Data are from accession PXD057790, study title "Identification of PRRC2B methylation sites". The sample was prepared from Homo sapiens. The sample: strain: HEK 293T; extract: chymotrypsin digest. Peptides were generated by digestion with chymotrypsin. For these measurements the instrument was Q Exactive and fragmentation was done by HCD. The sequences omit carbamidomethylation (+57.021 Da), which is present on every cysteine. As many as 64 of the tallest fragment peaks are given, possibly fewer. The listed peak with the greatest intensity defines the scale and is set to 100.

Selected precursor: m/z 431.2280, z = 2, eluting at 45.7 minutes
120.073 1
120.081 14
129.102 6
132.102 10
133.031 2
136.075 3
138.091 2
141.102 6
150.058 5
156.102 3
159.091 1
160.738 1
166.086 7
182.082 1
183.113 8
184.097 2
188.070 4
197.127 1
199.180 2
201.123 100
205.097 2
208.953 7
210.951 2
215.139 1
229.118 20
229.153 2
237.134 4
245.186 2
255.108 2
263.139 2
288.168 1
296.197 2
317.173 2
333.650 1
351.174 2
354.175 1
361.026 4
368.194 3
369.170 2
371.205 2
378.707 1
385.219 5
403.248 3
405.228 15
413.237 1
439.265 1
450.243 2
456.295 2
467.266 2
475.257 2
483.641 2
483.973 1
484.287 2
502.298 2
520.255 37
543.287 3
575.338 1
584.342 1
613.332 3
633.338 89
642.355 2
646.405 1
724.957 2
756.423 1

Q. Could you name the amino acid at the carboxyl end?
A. Methionine, symbol M.

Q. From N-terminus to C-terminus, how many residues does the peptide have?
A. Residues: 7.

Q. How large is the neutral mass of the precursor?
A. A neutral mass of 860.441 Da follows from (m/z − 1.00728) × 2.

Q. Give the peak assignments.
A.
| m/z | ion |
|---|---|
| 150.058 | y(1) +M |
| 405.228 | y(3) +RV |
| 520.255 | y(4) +D |
| 633.338 | y(5) +L |
| 317.173 | y(5)^2 |
| 229.118 | b(2) +DL |
| 613.332 | b(5) +LDR |
| 201.123 | a(2) |
| 371.205 | DRV internal |
| 385.219 | LDR internal |
| 484.287 | LDRV internal |

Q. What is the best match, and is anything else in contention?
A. DLLDRVM
Probability correct: 0.90
Competing matches: DLVERVM (prob. 0.05)

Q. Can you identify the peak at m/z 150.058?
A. The ion at m/z 150.058 is y(1), corresponding to the last residue (M), charge 1+.

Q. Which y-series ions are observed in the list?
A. y1, y3, y4 and y5.

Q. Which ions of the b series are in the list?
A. b2 and b5.